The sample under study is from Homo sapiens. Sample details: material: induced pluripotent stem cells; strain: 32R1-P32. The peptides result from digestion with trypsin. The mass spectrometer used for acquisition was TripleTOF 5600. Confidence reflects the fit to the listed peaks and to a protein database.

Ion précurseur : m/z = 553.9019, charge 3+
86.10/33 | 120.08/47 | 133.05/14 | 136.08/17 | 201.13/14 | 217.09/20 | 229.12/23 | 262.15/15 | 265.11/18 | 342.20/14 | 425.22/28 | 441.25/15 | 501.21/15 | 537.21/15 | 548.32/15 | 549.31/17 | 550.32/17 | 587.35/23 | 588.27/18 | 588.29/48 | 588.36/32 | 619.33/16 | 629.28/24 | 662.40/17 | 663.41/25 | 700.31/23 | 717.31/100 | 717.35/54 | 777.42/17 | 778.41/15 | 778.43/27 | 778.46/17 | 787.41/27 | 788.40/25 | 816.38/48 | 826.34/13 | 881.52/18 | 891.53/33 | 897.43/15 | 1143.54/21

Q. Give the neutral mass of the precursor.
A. The m/z less the proton mass (1.00728), all multiplied by 3, is 1658.684 Da.

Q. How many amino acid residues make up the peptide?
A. A total of 13 residues.

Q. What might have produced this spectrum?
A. TAC[Carbamidomethyl]GFC[Carbamidomethyl]FVEYYSR
Confidence in the match: confident

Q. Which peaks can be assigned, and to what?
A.
- imm F, 120.08
- imm Y, 136.08
- y2, 262.15
- y3, 425.22
- b5, 537.21
- y4, 588.29
- y5, 717.31
- y6, 816.38

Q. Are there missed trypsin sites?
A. Zero.

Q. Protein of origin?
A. Nuclear cap-binding protein subunit 2 (NCBP2, P52298), residues 79 to 91.

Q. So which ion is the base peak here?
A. m/z 717.31: y5, the last 5 residues (EYYSR), charge 1+.

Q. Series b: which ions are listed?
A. b5.